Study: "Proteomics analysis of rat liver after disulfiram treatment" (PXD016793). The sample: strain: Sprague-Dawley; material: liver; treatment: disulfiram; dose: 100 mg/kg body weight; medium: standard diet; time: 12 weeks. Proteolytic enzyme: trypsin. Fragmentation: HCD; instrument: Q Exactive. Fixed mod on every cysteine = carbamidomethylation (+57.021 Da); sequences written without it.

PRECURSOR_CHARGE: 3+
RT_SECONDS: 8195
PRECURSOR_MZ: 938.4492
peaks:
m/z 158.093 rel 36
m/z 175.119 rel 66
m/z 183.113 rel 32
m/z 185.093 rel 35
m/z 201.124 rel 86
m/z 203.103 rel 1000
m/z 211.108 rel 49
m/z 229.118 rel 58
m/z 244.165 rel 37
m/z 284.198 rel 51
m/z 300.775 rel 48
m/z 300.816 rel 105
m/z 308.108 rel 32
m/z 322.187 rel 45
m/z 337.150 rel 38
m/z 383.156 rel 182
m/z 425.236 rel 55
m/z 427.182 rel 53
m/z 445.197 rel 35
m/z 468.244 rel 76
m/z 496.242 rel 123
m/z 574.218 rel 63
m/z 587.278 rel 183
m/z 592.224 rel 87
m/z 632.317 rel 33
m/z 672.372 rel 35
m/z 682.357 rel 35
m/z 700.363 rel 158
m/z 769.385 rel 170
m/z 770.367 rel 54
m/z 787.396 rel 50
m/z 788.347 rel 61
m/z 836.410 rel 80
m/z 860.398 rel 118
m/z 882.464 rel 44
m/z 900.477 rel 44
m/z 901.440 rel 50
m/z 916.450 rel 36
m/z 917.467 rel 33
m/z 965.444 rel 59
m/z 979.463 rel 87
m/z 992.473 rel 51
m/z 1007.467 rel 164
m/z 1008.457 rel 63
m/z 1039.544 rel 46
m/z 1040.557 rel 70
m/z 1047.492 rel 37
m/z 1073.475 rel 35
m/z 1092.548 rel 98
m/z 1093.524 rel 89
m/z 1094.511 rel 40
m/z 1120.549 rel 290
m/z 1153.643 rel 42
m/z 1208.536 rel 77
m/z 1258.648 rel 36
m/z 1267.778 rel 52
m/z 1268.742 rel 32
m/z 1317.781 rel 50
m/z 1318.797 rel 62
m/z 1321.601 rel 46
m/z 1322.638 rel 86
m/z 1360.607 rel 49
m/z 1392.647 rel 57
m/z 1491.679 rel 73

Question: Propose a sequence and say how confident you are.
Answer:
- (pyro)-QVGDLYYNTGDVLALDQEGFFYFR, 0.90

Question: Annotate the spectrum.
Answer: y1-NH3 158.093 | y1 175.119 | a2 183.113 | b2 211.108 | y2 322.187 | b4 383.156 | a5 468.244 | b5 496.242 | y4 632.317 | y6 836.410 | y7 965.444 | y8 1093.524 | y9 1208.536 | y10 1321.601 | y11 1392.647

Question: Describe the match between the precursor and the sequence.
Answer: Calculated m/z: 938.4413; error: +8.4 ppm.